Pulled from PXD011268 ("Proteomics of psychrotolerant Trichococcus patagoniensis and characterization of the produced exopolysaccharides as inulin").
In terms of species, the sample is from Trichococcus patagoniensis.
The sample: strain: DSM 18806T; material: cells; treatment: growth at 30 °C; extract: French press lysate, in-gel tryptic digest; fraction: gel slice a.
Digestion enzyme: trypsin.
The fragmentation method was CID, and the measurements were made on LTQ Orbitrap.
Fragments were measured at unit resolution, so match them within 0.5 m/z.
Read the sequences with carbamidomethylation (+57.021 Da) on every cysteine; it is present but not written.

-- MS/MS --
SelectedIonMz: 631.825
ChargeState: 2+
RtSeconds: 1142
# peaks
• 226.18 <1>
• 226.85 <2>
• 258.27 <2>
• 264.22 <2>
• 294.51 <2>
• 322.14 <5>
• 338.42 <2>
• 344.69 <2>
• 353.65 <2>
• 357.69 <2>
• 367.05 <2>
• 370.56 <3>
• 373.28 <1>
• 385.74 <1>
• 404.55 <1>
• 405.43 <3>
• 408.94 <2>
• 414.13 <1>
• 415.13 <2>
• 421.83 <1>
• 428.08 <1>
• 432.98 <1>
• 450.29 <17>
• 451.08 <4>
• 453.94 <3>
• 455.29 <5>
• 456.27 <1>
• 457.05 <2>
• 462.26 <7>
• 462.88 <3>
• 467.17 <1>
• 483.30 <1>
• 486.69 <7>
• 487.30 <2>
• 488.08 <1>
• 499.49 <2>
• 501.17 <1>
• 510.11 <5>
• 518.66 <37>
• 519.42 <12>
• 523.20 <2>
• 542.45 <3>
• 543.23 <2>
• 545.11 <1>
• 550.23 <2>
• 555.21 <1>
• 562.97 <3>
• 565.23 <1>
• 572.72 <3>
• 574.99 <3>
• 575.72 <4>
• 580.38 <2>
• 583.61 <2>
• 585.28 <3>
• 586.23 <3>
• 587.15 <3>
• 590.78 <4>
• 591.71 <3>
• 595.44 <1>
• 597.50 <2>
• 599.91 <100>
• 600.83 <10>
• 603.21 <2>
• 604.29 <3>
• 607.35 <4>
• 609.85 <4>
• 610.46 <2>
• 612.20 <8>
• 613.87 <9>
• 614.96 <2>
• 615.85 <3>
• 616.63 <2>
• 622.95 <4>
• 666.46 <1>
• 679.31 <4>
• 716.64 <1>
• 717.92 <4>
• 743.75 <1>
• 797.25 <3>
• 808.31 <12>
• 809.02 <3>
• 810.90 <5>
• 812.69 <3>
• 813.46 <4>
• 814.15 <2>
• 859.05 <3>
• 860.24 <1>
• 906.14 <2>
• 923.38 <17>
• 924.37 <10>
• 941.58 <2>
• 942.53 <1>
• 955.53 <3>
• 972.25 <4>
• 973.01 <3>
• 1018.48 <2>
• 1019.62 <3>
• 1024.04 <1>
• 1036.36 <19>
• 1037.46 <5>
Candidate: LLLDENDKM(ox)R (near certain)
Modified residues: oxidation on M9; Theoretical neutral mass: 1261.6336 Da; Cleavages seen: 6 of 9; Source protein: Leucine--tRNA ligase (leuS, A0A2T5IKM5); Residues: 633-642; Taxon: Trichococcus patagoniensis; Observed mass: 1261.635 Da; Stretches of unproven order: N6-D7, M9-R10
Labelled peaks:
| m/z | ion |
|---|---|
| 450.29 | y3 |
| 679.31 | y5 |
| 808.31 | y6 |
| 923.38 | y7 |
| 1036.36 | y8 |
| 518.66 | y8^2+ |
| 455.29 | b4 |
| 813.46 | b7 |
| 941.58 | b8 |
| 456.27 | b4 13C |
| 924.37 | y7 13C |
| 942.53 | b8 13C |
| 1037.46 | y8 13C |